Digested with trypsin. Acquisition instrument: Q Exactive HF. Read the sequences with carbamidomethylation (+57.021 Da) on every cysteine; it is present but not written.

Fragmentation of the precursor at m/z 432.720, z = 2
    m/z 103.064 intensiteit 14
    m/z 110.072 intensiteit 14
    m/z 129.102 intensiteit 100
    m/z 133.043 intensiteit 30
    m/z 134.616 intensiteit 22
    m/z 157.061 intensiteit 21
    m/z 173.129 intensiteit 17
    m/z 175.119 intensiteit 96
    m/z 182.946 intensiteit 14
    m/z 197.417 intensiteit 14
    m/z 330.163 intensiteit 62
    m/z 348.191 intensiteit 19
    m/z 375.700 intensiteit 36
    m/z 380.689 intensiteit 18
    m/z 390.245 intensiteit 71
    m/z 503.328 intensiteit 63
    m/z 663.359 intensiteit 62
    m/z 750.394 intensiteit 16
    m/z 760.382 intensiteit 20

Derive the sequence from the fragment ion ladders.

The precursor's neutral mass is 863.425 Da, given m/z 432.720 and charge 2+.

y series, read from the C-terminus, starting from water plus a proton (19.018):
y1 175.119: +156.101 = R
y3 390.245: +215.126 = a gap consistent with K + S
y4 503.328: +113.083 = L/I
y5 663.359: +160.031 = C(+57.02)
y6 750.394: +87.035 = S
Difference between MH+ and the last y ion: 114.04 = N

What the steps support is NSCL<gap 215.126>R; they leave the rest open. Leu and Ile weigh the same, so both are written L.

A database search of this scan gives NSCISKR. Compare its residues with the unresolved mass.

215.126: SK, 215.127 by calculation
Its calculated mass is 863.428 Da, and the precursor gives 863.425.

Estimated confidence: very strong, 99%
Explained peaks: 133.043 -> immonium C(cam); 175.119 -> y1; 375.700 -> y6 2+; 390.245 -> y3; 503.328 -> y4; 663.359 -> y5; 750.394 -> y6